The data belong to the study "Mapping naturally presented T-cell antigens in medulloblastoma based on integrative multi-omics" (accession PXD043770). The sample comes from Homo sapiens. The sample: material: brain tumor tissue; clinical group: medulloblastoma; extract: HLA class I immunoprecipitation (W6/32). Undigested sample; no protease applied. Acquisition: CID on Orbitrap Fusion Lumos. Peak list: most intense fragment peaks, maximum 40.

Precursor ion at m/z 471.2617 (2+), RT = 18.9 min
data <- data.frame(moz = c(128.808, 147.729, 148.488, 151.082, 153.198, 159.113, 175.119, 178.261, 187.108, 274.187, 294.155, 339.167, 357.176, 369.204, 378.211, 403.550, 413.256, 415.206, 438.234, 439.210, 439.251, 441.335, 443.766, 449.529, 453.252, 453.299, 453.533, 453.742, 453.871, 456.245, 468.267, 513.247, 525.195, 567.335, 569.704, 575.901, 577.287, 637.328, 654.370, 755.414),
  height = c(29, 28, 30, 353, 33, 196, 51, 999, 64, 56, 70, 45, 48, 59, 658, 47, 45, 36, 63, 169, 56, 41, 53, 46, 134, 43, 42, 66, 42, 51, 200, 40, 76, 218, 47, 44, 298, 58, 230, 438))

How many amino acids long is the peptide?
Number of residues: 9.

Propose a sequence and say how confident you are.
SVTSVGHVR 99%

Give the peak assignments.
175.119 [y1], 274.187 [y2], 468.267 [y4], 567.335 [y5], 654.370 [y6], 755.414 [y7], 378.211 [y7²⁺], 187.108 [b2], 369.204 [y7-H2O²⁺], 357.176 [b4-H2O], 456.245 [b5-H2O], 159.113 [a2], 294.155 [int(VGH)]